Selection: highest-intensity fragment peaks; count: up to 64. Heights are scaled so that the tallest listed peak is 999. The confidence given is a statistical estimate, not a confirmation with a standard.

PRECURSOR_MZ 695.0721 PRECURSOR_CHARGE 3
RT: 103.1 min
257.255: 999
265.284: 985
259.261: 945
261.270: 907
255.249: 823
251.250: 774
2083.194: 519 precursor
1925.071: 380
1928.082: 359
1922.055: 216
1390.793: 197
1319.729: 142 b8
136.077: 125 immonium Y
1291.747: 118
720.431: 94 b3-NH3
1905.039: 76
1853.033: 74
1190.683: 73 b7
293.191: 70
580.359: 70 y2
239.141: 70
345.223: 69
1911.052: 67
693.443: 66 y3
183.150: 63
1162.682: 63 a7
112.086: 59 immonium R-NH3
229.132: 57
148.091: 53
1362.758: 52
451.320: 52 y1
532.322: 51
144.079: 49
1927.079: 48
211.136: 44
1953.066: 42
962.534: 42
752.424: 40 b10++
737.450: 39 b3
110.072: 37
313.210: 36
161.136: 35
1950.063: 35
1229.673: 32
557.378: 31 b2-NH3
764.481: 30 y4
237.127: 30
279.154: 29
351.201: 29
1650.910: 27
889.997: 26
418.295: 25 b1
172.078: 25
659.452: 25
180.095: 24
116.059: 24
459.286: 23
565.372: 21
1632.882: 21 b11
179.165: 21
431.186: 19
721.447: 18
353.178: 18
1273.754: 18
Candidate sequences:
- (+304.21)-LRYPINEEALEK(+304.21) 90%
Molecular formula: C82[13C]14H157N19[15N]4O27
Theoretical neutral mass: 2082.1970 Da
Intensity explained: 15%
Precursor neutral mass: 2082.194 Da
Residues the ladder does not order: R2-Y3, P4-E7

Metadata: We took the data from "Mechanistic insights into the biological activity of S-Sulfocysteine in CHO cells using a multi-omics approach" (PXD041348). Sample: Cricetulus griseus. Recorded for this sample: run type: fraction series; strain: CHO-K1 GS; material: cells; extract: tryptic peptides, high pH reversed-phase fraction; fraction: fraction 3. Protease: trypsin. Acquired on timsTOF Pro.